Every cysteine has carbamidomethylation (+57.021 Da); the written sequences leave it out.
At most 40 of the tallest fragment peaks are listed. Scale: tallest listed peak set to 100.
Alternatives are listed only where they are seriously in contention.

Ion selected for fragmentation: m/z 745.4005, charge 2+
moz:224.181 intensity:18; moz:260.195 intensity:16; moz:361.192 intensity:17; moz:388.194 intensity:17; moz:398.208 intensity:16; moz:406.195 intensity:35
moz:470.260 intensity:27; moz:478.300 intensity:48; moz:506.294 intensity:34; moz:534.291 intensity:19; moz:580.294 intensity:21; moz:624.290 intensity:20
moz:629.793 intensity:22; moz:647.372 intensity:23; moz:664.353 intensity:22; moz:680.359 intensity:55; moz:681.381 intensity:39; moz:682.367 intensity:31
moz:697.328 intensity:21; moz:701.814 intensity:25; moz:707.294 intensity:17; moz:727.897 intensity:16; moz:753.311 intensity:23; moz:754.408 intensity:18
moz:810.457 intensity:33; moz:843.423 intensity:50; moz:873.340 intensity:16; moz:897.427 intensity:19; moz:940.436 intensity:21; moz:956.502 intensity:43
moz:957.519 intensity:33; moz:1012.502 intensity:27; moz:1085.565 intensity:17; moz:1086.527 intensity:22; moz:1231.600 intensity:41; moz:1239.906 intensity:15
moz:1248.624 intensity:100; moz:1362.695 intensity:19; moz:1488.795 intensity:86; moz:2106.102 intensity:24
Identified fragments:
y(2): 260.20
y(4): 478.30
y(6): 680.36
y(7): 843.42
y(8): 956.50
y(9): 1085.57
y(10): 1248.62
b(4): 534.29
b(5): 647.37
b(8): 1012.50
b(9)^2+: 580.29
y(10)-NH3: 1231.60
a(4): 506.29
int. IYE: 406.20
Sequence: KIYEIYSDFALK - confident, 99%
Theoretical neutral mass: 1488.7864 Da
Precursor error: +0.0 ppm
From protein: Trafficking protein particle complex subunit 4 (Trappc4, Q9ES56)
Protein's organism: Mus musculus
Observed mass: 1488.786 Da
Residues whose order the peaks leave open: K1-I2, S7-D8, L11-K12

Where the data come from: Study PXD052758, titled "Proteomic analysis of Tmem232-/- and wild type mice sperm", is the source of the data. Species of origin: Mus musculus. Recorded for this sample: material: sperm from caudal epididymis; time: 8 weeks old; multiplexed genotypes: Tmem232 knockout and wild type. Enzyme used for proteolysis: trypsin. MS/MS acquired on timsTOF Pro. Fragment peaks have been charge-reduced to 1+ wherever their charge could be determined.